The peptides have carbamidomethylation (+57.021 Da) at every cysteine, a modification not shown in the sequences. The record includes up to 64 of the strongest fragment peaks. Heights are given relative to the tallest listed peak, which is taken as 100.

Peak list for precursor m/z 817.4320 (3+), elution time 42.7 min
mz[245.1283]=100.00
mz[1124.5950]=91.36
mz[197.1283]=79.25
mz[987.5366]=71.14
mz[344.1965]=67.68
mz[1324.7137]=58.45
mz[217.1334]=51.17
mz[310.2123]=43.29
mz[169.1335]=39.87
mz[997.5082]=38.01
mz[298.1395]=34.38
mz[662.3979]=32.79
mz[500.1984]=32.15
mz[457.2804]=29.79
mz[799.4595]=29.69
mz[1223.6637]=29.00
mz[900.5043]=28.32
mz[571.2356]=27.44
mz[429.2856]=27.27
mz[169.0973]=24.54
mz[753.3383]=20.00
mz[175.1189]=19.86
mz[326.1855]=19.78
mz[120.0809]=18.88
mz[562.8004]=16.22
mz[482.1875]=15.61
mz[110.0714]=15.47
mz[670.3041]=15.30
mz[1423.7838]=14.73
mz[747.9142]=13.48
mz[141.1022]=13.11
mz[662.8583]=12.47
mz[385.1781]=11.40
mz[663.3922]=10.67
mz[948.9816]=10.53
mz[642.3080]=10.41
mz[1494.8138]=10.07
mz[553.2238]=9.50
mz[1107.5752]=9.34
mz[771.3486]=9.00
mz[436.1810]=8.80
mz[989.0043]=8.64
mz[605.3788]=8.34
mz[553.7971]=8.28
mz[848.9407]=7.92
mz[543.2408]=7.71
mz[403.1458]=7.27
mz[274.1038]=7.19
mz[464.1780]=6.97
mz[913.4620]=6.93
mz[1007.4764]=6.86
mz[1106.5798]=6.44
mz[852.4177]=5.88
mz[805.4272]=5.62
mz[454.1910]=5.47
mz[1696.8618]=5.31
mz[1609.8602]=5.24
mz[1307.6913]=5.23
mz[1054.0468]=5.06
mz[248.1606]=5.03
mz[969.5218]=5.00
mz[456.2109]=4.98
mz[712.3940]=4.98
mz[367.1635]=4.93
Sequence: FPVLPAESDAVTVHSTHGGFLIR
Reliability: almost certain
PTMs: none
Precursor mass error: -0.5 ppm
Share of listed intensity explained: 87%
Bonds covered: 18 of 22
Order not fixed by the main ion series: F1-P2, G19-I22
Labelled peaks: y1 (175.1189), y5 (605.3788), y6 (662.3979), y7 (799.4595), y8 (900.5043), y9 (987.5366), y10 (1124.5950), y10^2+ (562.8004), y11 (1223.6637), y12 (1324.7137), y12^2+ (662.8583), y13 (1423.7838), y13^2+ (712.3940), y14 (1494.8138), y14^2+ (747.9142), y15^2+ (805.4272), y16 (1696.8618), y16^2+ (848.9407), y17^2+ (913.4620), y18^2+ (948.9816), y19^2+ (997.5082), y20^2+ (1054.0468), b2 (245.1283), b3 (344.1965), b4 (457.2804), y9-H2O (969.5218), y10-H2O (1106.5798), y10-NH3 (1107.5752), y10-H2O^2+ (553.7971), y12-NH3 (1307.6913), b3-H2O (326.1855), a2 (217.1334), a4 (429.2856), internal PA-CO (141.1022), internal PA (169.0973), internal PV-CO (169.1335), internal PV (197.1283), internal SDA (274.1038), internal PAE (298.1395), internal PVL (310.2123), internal AESD (403.1458), internal PAESD (500.1984), internal PAESDA (571.2356), Imm-H (110.0714), Imm-F (120.0809)

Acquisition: Experimental condition: run type: standard. The peptide ions were fragmented by HCD. Origin: chemical peptide synthesis.